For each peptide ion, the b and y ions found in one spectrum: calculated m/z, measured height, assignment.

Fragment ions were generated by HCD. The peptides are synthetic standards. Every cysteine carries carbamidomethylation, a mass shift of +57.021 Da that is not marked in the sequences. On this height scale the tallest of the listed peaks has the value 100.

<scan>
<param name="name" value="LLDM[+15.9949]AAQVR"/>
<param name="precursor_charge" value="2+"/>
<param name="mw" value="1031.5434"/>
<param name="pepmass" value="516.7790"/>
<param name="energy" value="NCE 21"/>
<mzs>806.383 227.175 403.695 544.320 473.283 460.237 175.119 691.356 342.202 919.467 402.246 560.275 631.312 274.187 759.371 858.439</mzs>
<intensities>100 43 41 21 20 17 15 14 12 10 9 9 8 7 4 4</intensities>
<label>"y7" "b2" "y7++" "y5" "y4" "y8++" "y1" "y6" "b3" "y8" "y3" "b5" "b6" "y2" "b7" "b8"</label>
</scan>

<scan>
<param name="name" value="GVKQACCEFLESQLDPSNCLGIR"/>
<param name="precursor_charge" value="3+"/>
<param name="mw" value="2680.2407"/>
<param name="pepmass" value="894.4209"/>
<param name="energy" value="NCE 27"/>
<mzs>916.467 1031.494 458.737 1144.578 1193.544 1322.587 345.224 1080.460 661.797 1359.669 175.119 516.251 819.414 825.884 883.398 1272.636 769.342 933.392 484.288 597.276 644.318 732.382 540.734 618.339 705.313 1409.619 1488.711 1765.788 458.309 804.349 288.203 413.251 680.338 1537.677 157.097 285.192 467.199 1650.761</mzs>
<intensities>100 51 34 25 11 11 10 10 8 8 7 7 7 7 7 7 6 6 5 5 5 5 4 4 4 4 4 4 3 3 2 2 2 2 1 1 1 1</intensities>
<label>"y8" "y9" "y8++" "y10" "b10" "b11" "y3" "b9" "b11++" "y12" "y1" "y9++" "y7" "b14++" "b15++" "y11" "b13++" "b8" "b5" "b10++" "b6" "y6" "b9++" "y5" "b12++" "b12" "y13" "b15" "y4" "b7" "y2" "b4" "y12++" "b13" "b2" "b3" "b8++" "b14"</label>
</scan>

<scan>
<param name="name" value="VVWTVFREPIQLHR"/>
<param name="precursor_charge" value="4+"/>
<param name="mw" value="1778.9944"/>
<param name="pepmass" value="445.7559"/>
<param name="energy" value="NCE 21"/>
<mzs>527.960 698.396 647.873 199.144 598.338 553.320 465.933 425.262 560.983 312.178 382.232 432.251 524.804 791.436 175.119 277.164 763.457</mzs>
<intensities>100 66 65 34 27 14 10 8 7 3 3 3 3 3 2 2 1</intensities>
<label>"y12+++" "y11++" "y10++" "b2" "y9++" "y4" "y11+++" "y3" "y13+++" "y2" "y6++" "y10+++" "y8++" "y12++" "y1" "y4++" "y6"</label>
</scan>

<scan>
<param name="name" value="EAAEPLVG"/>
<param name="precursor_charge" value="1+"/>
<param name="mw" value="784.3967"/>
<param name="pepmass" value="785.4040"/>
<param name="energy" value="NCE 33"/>
<mzs>385.245 201.087 272.124 401.167 611.304 498.219 710.372 175.108 288.192</mzs>
<intensities>100 38 26 20 17 14 11 10 9</intensities>
<label>"y4" "b2" "b3" "b4" "b6" "b5" "b7" "y2" "y3"</label>
</scan>

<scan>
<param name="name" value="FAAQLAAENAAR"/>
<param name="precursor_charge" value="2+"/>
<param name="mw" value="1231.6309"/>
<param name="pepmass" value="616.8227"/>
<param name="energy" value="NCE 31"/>
<mzs>702.353 815.437 631.316 219.113 560.279 943.496 290.150 418.208 1014.533 431.236 531.293 175.119 1085.570 246.156 317.193 602.330 472.251 408.222 507.770</mzs>
<intensities>100 65 51 48 19 18 17 17 17 13 7 6 4 3 3 3 2 1 1</intensities>
<label>"y7" "y8" "y6" "b2" "y5" "y9" "b3" "b4" "y10" "y4" "b5" "y1" "y11" "y2" "y3" "b6" "y9++" "y8++" "y10++"</label>
</scan>